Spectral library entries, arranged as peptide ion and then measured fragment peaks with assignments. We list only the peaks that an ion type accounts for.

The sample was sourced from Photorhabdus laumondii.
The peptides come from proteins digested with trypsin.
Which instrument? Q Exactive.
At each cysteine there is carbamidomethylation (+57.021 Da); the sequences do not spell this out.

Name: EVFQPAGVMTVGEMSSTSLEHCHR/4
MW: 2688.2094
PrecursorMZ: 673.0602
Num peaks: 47
187.072 75 internal-GE
201.123 248 a(2)
211.108 37 b(2)-H2O
215.085 78 internal-MT-H2O
226.119 87 internal-QP
229.118 125 b(2)
233.095 46 internal-MT
276.134 265 internal-FQ
286.139 45 internal-VGE
312.178 77 y(2)
325.187 120 internal-PAGV
358.176 78 b(3)-H2O
375.203 65 internal-VFQ
456.228 60 internal-PAGVM
469.717 37 y(7)^2
472.208 122 y(3)
486.236 78 b(4)-H2O
504.246 94 b(4)
520.241 52 y(8)^2
557.276 62 internal-PAGVMT
563.757 87 y(9)^2
607.273 249 y(10)^2
609.268 230 y(4)
711.342 45 b(7)-H2O
728.307 46 y(12)-H2O^2
729.355 164 b(7)
737.314 137 y(12)^2
738.310 213 y(5)
756.821 87 y(13)-H2O^2
765.825 999 y(13)^2
810.415 43 b(8)-H2O
815.357 260 y(14)^2
828.425 250 b(8)
851.394 91 y(6)
865.884 270 y(15)^2
922.398 75 y(16)-H2O^2
931.404 138 y(16)^2
938.426 174 y(7)
959.466 64 b(9)
1009.452 41 y(18)^2
1039.473 116 y(8)
1042.501 67 b(10)-H2O
1060.509 49 b(10)
1126.508 131 y(9)
1213.539 155 y(10)
1344.582 56 y(11)
1530.646 49 y(13)
Probability correct: 0.99

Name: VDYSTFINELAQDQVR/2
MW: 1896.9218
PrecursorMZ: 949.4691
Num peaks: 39
136.076 455 imm Y
175.119 145 y(1)
187.108 36 a(2)
215.103 121 b(2)
244.093 32 internal-NE
249.124 50 internal-TF
251.103 81 internal-YS
274.188 55 y(2)
279.098 49 internal-DY
318.146 60 internal-STF-H2O
336.156 41 internal-STF
348.119 38 internal-DYS-H2O
357.178 31 internal-INE
366.130 31 internal-DYS
378.166 128 b(3)
402.246 193 y(3)
447.185 48 b(4)-H2O
449.239 31 internal-STFI
465.198 49 b(4)
517.274 174 y(4)
548.235 83 b(5)-H2O
566.242 31 b(5)
628.307 35 y(5)-NH3
645.332 265 y(5)
695.303 88 b(6)-H2O
699.343 31 y(6)-NH3
713.315 89 b(6)
716.369 496 y(6)
826.397 28 b(7)
829.454 377 y(7)
958.497 259 y(8)
1055.515 88 y(9)-NH3
1069.484 42 b(9)
1072.540 999 y(9)
1168.600 44 y(10)-NH3
1185.624 610 y(10)
1332.693 409 y(11)
1433.742 208 y(12)
1520.771 136 y(13)
Probability correct: 0.99

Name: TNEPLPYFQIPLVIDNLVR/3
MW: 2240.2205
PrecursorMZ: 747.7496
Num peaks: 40
175.119 72 y(1)
183.149 181 internal-PL-CO
199.071 20 b(2)-NH3
211.144 166 internal-PL
216.098 132 b(2)
233.129 43 internal-PY-CO
244.093 23 internal-NE
261.124 74 internal-PY
274.187 19 y(2)
276.134 72 internal-FQ
310.213 59 internal-PLV
328.114 35 b(3)-NH3
339.204 22 internal-QIP
345.141 101 b(3)
408.191 49 internal-PYF
425.166 23 b(4)-NH3
442.190 29 b(4)
501.316 118 y(4)
519.820 135 y(9)^2
527.280 22 a(5)
536.251 185 internal-PYFQ
555.277 86 b(5)
616.344 97 y(5)
618.333 22 internal-PLPYF
649.336 81 internal-PYFQI
652.334 25 b(6)
729.429 210 y(6)
798.368 45 b(7)-NH3
815.393 111 b(7)
828.494 254 y(7)
941.579 99 y(8)
962.466 51 b(8)
963.454 20 b(8)+i
1038.632 999 y(9)
1073.500 40 b(9)-NH3
1090.524 100 b(9)
1151.721 51 y(10)
1186.582 20 b(10)-NH3
1203.609 30 b(10)
1279.782 23 y(11)
Probability correct: 0.99

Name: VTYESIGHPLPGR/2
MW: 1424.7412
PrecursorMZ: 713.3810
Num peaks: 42
110.072 85 imm H
136.076 317 imm Y
173.129 166 a(2)
175.119 76 y(1)
183.113 35 b(2)-H2O
201.124 151 b(2)
232.141 38 y(2)
237.123 48 internal-TY-CO
265.119 96 internal-TY
293.113 92 internal-YE
312.167 53 y(3)-NH3
329.194 504 y(3)
338.699 64 y(6)^2
346.177 139 b(3)-H2O
362.134 43 internal-YES-H2O
367.208 46 y(7)^2
380.146 50 internal-YES
394.161 61 internal-TYE
423.753 34 y(8)^2
442.279 67 y(4)
465.234 37 a(4)
467.268 118 y(9)^2
493.229 67 b(4)
531.789 95 y(10)^2
539.331 999 y(5)
562.252 75 b(5)-H2O
580.262 47 b(5)
613.321 323 y(11)^2
654.839 34 y(12)-H2O^2
663.844 259 y(12)^2
676.391 239 y(6)
704.373 95 precursor-H2O^2
733.411 628 y(7)
846.495 172 y(8)
859.433 131 a(8)
869.417 32 b(8)-H2O
887.427 162 b(8)
933.528 342 y(9)
1062.570 199 y(10)
1069.568 47 a(10)
1097.565 116 b(10)
1225.635 207 y(11)
Probability correct: 0.99

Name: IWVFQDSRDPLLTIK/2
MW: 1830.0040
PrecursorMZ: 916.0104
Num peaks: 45
129.103 214 y(1)-H2O
130.087 209 y(1)-NH3
147.113 479 y(1)
159.092 108 imm W
187.144 98 internal-LT-CO
215.140 77 internal-LT
260.197 313 y(2)
272.176 304 a(2)
300.171 999 b(2)
361.245 487 y(3)
399.239 298 b(3)
425.276 69 internal-PLLT
474.329 182 y(4)
574.282 80 b(9)^2
622.807 211 b(10)^2
679.347 165 b(11)^2
684.466 671 y(6)
716.894 75 y(12)^2
766.427 112 y(13)^2
777.410 146 b(13)-H2O^2
777.913 183 b(13)-H2O^2+i
786.408 91 b(13)^2
859.469 117 y(14)^2
907.006 129 precursor-H2O^2
907.505 163 precursor-NH3^2
1032.533 75 b(8)
1042.628 146 y(9)
1147.554 863 b(9)
1157.650 118 y(10)
1244.615 51 b(10)
1285.713 102 y(11)
1286.695 86 y(11)+i
1329.699 72 a(11)
1357.691 258 b(11)
1432.779 242 y(12)
1442.779 126 a(12)
1470.777 271 b(12)
1471.777 294 b(12)+i
1531.847 169 y(13)
1543.832 57 a(13)
1553.815 142 b(13)-H2O
1571.831 195 b(13)
1656.930 64 a(14)
1684.904 91 b(14)
1685.900 109 b(14)+i
Probability correct: 0.99

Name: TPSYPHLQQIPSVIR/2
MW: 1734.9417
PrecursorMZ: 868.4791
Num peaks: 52
136.076 52 imm Y
171.113 110 a(2)
175.119 151 y(1)
199.108 159 b(2)
207.125 37 internal-PH-CO
235.119 218 internal-PH
251.149 24 internal-HL
268.129 202 b(3)-H2O
286.140 132 b(3)
288.203 36 y(2)
330.145 40 internal-PSY-H2O
348.158 38 internal-PSY
348.204 40 internal-PHL
421.208 148 a(4)
431.193 189 b(4)-H2O
449.203 152 b(4)
474.305 27 y(4)
528.245 26 b(5)-H2O
554.335 34 y(5)-NH3
571.357 478 y(5)
595.854 279 y(10)^2
604.323 29 internal-PHLQQ
635.370 32 y(11)-H2O^2
635.867 40 y(11)-NH3^2
644.381 999 y(11)^2
655.320 27 a(6)
665.303 46 b(6)-H2O
683.310 56 b(6)
684.440 129 y(6)
717.408 64 internal-PHLQQI
725.912 282 y(12)^2
760.423 78 y(13)-H2O^2
768.402 29 a(7)
769.429 162 y(13)^2
778.386 30 b(7)-H2O
796.397 86 b(7)
812.500 186 y(7)
817.955 188 y(14)^2
859.475 257 precursor-H2O^2
859.975 326 precursor-H2O^2+i
924.451 53 b(8)
940.558 410 y(8)
1052.518 63 b(9)
1053.649 341 y(9)
1147.588 26 b(10)-H2O
1165.600 127 b(10)
1190.698 177 y(10)
1270.732 30 y(11)-NH3
1287.755 898 y(11)
1450.823 39 y(12)
1451.835 40 y(12)+i
1537.849 96 y(13)
Probability correct: 0.99